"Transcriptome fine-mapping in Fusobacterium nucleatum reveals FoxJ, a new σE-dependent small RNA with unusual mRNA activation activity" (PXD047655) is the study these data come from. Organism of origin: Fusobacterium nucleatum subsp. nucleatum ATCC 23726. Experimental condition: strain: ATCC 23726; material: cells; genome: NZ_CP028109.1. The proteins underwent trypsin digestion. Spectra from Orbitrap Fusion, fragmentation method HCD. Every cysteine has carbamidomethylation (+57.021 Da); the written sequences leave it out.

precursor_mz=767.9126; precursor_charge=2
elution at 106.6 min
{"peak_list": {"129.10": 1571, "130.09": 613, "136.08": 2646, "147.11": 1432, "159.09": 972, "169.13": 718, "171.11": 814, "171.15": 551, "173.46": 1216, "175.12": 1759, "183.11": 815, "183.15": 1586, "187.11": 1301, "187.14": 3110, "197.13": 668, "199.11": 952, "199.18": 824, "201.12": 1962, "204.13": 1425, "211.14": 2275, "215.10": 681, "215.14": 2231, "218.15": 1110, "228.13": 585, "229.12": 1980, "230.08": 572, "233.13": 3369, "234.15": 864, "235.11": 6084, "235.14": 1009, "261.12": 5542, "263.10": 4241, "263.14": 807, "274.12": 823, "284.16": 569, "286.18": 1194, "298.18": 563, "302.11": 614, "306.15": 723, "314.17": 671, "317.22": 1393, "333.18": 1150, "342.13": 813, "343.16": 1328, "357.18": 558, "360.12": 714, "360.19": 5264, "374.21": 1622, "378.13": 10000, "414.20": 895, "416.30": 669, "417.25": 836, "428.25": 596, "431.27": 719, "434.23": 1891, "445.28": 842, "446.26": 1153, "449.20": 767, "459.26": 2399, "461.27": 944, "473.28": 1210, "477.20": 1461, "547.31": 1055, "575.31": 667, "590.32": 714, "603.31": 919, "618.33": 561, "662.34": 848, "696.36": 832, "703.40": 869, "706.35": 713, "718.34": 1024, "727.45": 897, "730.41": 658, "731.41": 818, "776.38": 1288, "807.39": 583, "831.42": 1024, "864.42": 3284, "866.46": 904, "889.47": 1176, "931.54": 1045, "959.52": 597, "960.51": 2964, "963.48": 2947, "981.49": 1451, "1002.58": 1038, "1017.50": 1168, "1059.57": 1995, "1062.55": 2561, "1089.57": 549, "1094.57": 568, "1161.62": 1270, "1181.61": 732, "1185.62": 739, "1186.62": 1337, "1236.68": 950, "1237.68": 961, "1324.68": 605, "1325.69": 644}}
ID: IPYVVVGTMEELGK
Confidence in the match: secure
Modifications: none; Monoisotopic mass: 1533.8113 Da; Matched intensity: 29%; Bond coverage: 12 of 13; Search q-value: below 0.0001; Source protein: DUF448 domain-containing protein (HMPREF0397_1277, D5RDJ2); Taxon: Fusobacterium nucleatum; Measured neutral mass: 1533.811 Da
Fragment assignments:
int PYV: 360.19
y8+: 864.42
y9+: 963.48
Y immonium: 136.08
y10+: 1062.55
int PYVV: 459.26
b2+: 211.14
b3+: 374.21
a2+: 183.15
y1-H2O+: 129.10
y1+: 147.11
y2+: 204.13
y3+: 317.22
y2-NH3+: 187.11
y11+: 1161.62
b4+: 473.28
y4+: 446.26
a4+: 445.28
y6+: 706.35
y5+: 575.31
y12+ isotope: 1325.69
y1-NH3+: 130.09
y12+: 1324.68
y4-H2O+: 428.25
y7+: 807.39
b10+: 1089.57
Likely also present: DFDVVAINDLTDAK [z=2] - y2+ 218.15, b2+ 263.10, y3+ 333.18, b3+ 378.13, y4+ 434.23, b4+ 477.20, y5+ 547.31, y6+ 662.34, y7+ 776.38, y8+ 889.47, y9+ 960.51, y10+ 1059.57